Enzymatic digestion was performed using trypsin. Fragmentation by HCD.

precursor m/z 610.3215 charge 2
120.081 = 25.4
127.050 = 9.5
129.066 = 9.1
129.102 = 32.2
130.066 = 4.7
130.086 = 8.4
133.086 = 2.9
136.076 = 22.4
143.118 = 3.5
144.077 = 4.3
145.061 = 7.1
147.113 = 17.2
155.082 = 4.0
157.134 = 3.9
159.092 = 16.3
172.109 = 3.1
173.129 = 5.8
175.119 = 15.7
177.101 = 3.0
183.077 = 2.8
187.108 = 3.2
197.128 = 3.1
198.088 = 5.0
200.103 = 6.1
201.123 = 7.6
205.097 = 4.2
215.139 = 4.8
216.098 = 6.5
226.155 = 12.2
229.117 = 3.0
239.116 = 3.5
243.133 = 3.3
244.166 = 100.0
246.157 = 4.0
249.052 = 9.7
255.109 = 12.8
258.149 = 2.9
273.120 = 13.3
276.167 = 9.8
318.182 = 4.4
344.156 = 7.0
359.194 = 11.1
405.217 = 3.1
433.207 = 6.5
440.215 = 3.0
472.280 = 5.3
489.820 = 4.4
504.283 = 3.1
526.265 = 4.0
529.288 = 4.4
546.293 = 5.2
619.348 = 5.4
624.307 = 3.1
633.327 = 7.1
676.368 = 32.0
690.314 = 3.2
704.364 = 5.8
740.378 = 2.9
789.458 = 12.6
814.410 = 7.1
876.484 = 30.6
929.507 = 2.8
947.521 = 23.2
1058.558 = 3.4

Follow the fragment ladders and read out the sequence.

Converting the precursor at m/z 610.3215 (2+) to neutral mass gives 1218.628 Da.

From the C-terminus, the y series, with water plus one proton (19.018) as its origin:
y1 147.113: +128.095 = K
y2 244.166: +97.053 = P
y3 359.194: +115.028 = D
y4 472.280: +113.086 = L/I
y5 619.348: +147.068 = F
y6 676.368: +57.020 = G
y7 789.458: +113.090 = L/I
y8 876.484: +87.026 = S
y9 947.521: +71.037 = A
Subtract the last y ion from the whole peptide (MH+): 272.11 = residues left unassigned

Reading from the N-terminal end, the b series starts at a proton (1.007):
b2 145.061: +144.054 = a gap consistent with G + S
b3 273.120: +128.059 = Q
b4 344.156: +71.036 = A

Partial sequence: {144.054}QASLGFLDPK. Read L as L or I.

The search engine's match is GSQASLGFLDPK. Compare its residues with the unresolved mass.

The gap of 144.054 is GS, calculated 144.053.
Calculated mass 1218.624 Da; observed 1218.628 Da.

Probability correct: 0.99
Assigned peaks: y1 (147.113), y2 (244.166), y3 (359.194), y4 (472.280), y5 (619.348), y6 (676.368), y7 (789.458), y8 (876.484), y9 (947.521), b2 (145.061), b3 (273.120), b4 (344.156), y1-H2O (129.102), y1-NH3 (130.086), y2-H2O (226.155), y9-H2O (929.507), y10-NH3 (1058.558), y10-H2O 2+ (529.288), b2-H2O (127.050), b3-H2O (255.109), b6-H2O (526.265), QA-CO internal (172.109), SL-CO internal (173.129), GF-CO internal (177.101), SQ-H2O internal (198.088), QA internal (200.103), SL internal (201.123), GF internal (205.097), SQ internal (216.098), LD internal (229.117), LGF internal (318.182), SLGF internal (405.217), GFLD internal (433.207), immonium F (120.081)